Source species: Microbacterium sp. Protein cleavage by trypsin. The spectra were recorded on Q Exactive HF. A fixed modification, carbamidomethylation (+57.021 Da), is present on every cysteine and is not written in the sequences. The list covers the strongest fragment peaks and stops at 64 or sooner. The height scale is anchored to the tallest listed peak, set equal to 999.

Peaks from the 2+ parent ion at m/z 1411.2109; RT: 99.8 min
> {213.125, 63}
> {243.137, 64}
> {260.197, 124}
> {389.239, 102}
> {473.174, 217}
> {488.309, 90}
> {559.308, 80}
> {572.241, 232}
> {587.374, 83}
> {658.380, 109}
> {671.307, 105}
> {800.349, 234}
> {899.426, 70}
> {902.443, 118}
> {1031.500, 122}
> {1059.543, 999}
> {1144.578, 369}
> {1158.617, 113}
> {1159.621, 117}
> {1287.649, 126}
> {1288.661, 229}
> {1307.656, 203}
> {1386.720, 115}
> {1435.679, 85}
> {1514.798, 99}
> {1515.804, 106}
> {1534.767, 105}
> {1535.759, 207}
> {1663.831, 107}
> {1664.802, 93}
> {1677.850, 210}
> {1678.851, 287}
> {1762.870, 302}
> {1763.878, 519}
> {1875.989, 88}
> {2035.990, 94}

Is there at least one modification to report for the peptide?
Negative.

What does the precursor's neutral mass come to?
2820.407 Da = 2 × (m/z − 1.00728).

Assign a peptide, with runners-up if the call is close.
KSTLEVEDEIYQVEVPMEDVVEIK - almost certain, 99%

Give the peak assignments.
y2 (260.197); y3 (389.239); y4 (488.309); y5 (587.374); y9 (1059.543); y10 (1158.617); y11 (1287.649); y12 (1386.720); y13 (1514.798); y14 (1677.850); b5 (559.308); b6 (658.380); b8 (902.443); b9 (1031.500); b10 (1144.578); b11 (1307.656); b12 (1435.679); b13 (1534.767); b14 (1663.831); b15 (1762.870); LE internal (243.137); PMED internal (473.174); PMEDV internal (572.241); PMEDVV internal (671.307); y10 13C (1159.621); y13 13C (1515.804); y14 13C (1678.851); b15 13C (1763.878)